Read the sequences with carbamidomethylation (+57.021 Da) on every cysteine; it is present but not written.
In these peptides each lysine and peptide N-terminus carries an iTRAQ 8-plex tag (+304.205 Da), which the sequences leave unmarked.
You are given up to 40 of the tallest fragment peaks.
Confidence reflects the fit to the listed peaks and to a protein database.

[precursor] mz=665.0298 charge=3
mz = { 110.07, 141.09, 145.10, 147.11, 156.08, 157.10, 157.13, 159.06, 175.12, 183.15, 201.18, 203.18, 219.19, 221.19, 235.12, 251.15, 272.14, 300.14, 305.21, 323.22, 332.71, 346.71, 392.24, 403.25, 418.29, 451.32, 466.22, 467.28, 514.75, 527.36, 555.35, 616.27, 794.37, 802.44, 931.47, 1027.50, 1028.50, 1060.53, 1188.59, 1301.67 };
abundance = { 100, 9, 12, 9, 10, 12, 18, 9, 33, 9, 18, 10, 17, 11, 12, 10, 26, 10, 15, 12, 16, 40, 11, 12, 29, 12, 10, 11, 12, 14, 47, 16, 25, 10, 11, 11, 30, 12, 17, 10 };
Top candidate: LHHLQEENASLIER
Posterior probability: 99%
Calculated mass: 1992.0695 Da | Precursor mass error: -1.0 ppm | Intensity explained: 48% | From protein: Protein lava lamp (C7M84_006268, A0A423TFB8) | Species: Penaeus vannamei | Precursor neutral mass: 1992.068 Da | Order not shown by the fragments: N8-E13
Identified fragments:
y1: 175.12
y7: 802.44
y9: 1060.53
y10: 1188.59
y11: 1301.67
b1: 418.29
b2: 555.35
b3^2+: 346.71
b4^2+: 403.25
b5^2+: 467.28
a2: 527.36
int HL: 251.15
imm. H: 110.07

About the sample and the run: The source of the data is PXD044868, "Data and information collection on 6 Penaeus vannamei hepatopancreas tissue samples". Sample: Penaeus vannamei. Conditions of this sample: material: hepatopancreas; treatment: white spot syndrome virus infection; time: 12 h post infection. The protease here was trypsin. Mass spectrometer: Q Exactive HF.